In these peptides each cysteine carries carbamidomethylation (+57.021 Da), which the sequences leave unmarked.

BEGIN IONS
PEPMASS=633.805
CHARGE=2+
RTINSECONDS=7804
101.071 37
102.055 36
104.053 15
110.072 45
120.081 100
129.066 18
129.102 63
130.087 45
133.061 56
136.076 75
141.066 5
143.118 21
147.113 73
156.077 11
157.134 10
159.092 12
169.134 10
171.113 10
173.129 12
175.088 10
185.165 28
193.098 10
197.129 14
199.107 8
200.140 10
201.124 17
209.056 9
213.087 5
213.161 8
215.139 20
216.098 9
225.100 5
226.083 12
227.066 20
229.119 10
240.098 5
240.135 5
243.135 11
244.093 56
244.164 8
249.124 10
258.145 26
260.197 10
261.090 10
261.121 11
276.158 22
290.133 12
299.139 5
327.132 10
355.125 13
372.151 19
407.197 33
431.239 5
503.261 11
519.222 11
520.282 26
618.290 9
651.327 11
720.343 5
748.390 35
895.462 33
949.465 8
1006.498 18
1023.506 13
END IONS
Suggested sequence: DQQFLN[Deamidated]LMEK
Certainty: 99%
PTMs: deamidation on N6
Elemental formula: C55H87N13O19S
Calculated mass: 1265.5962 Da
Intensity explained: 57%
Order not fixed by the main ion series: D1-Q2, L5-N6
Marked peaks: imm. Q = 101.071; imm. E = 102.055; imm. M = 104.053; imm. F = 120.081; y1-H2O = 129.102; y1-NH3 = 130.087; y1 = 147.113; internal LN[Deamidated]-CO = 201.124; a2 = 216.098; b2-H2O = 226.083; b2-NH3 = 227.066; internal LN[Deamidated] = 229.119; b2 = 244.093; y2-H2O = 258.145; internal ME = 261.090; y2 = 276.158; b3-NH3 = 355.125; b3 = 372.151; y3 = 407.197; y4-NH3 = 503.261; b4 = 519.222; y4 = 520.282; y6 = 748.390; y7 = 895.462; y8-NH3 = 1006.498

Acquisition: Organism(s): Homo sapiens. Conditions of this sample: method: Q Exactive, LC-MS/MS. Digestion of the proteins employed trypsin. Note that fragmentation was by HCD.